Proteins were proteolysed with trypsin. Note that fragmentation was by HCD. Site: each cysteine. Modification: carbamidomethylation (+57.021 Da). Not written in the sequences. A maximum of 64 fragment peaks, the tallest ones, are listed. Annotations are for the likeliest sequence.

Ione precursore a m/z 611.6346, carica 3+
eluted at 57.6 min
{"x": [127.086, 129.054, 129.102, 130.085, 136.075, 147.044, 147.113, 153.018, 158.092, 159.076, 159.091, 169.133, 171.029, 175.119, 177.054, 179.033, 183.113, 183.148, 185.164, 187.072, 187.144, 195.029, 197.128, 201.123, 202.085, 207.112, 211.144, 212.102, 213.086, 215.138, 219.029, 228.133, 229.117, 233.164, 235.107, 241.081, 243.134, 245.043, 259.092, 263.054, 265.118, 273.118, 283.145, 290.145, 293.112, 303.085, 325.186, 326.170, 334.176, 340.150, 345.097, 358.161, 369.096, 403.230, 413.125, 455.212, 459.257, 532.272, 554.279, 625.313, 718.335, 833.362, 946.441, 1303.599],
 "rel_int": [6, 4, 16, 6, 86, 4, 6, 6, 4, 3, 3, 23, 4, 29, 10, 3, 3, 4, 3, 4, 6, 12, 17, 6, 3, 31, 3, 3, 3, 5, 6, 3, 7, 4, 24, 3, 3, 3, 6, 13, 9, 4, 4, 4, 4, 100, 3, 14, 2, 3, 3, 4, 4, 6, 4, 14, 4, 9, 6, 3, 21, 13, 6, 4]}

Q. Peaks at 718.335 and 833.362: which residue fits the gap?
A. With a residue mass of 115.027, aspartate (D) matches the gap of 115.027.

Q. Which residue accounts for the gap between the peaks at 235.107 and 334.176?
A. The peaks are 99.069 apart, matching valine (V) with residue mass 99.068.

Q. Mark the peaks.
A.
- y1 +R, 175.119
- y2 +D, 290.145
- y3 +I, 403.230
- y4 +E, 532.272
- y6 +GE, 718.335
- y7 +D, 833.362
- y8 +L, 946.441
- y11 +EEV, 1303.599
- b2 +AY, 235.107
- b3 +V, 334.176
- y1-NH3, 158.092
- y2-NH3, 273.118
- a2, 207.112
- PVE internal, 326.170
- VEE-H2O internal, 340.150
- VEE internal, 358.161
- PVEE internal, 455.212
- YVPV internal, 459.257
- PVEEV internal, 554.279
- Y immonium, 136.075

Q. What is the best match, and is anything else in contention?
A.
  AYVPVEEVLDGEEIDR: 0.99